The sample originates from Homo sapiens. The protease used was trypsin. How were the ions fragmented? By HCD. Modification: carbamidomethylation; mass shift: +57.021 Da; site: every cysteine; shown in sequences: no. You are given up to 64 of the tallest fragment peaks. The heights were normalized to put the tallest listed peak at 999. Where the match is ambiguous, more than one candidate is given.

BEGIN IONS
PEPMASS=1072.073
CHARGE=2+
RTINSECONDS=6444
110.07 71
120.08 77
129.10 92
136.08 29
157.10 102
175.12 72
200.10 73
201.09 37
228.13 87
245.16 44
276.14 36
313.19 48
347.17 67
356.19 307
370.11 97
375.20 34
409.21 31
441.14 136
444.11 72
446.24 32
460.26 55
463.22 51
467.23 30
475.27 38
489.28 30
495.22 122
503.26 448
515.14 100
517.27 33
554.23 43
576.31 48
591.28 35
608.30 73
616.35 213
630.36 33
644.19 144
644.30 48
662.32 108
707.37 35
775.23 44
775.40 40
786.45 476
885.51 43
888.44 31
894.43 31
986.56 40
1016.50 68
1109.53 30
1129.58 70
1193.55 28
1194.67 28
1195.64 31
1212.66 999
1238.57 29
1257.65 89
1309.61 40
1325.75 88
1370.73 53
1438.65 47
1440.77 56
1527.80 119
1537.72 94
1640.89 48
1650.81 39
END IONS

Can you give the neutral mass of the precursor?
Evaluating 2 × (m/z − 1.00728) gives 2142.131 Da.

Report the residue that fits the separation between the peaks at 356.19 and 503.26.
Gap of 147.07 observed, consistent with residue mass 147.07 for phenylalanine (F).

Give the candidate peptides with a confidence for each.
[+43.0058]-IAQFLSDIPETVPLSTVNR [99%]

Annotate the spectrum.
1212.66 [y11]; 786.45 [y7]; 503.26 [b4]; 356.19 [b3]; 616.35 [b5]; 1527.80 [y14]; 157.10 [b1]; 129.10 [a1]; 1325.75 [y12]; 228.13 [b2]; 120.08 [imm F]; 200.10 [AQ internal]; 175.12 [y1]; 347.17 [AQF internal]; 1440.77 [y13]; 460.26 [AQFL internal]; 463.22 [FLSD internal]; 576.31 [y5]; 1640.89 [y15]; 885.51 [y8]; 986.56 [y9]; 475.27 [a4]; 276.14 [QF internal]; 1195.64 [y11-NH3]; 489.28 [y4]